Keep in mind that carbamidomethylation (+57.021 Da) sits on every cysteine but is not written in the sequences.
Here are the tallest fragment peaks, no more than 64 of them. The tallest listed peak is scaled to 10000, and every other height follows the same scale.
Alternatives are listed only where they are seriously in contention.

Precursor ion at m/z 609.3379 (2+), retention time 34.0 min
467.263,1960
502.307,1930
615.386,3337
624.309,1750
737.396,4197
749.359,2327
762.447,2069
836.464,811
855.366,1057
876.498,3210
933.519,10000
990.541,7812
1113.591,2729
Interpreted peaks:
615.39 → y5
876.50 → y7
990.54 → y8
Best hit: NLNNFLVEVR (99%)
PTMs: none | Calculated mass: 1216.6564 Da | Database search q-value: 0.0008 | Order not shown by the fragments: N1-L2, N4-F5, L6-R10

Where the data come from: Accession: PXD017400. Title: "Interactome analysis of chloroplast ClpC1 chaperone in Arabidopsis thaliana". Source species: Arabidopsis thaliana. Protease used: trypsin. MS/MS acquired on Q Exactive.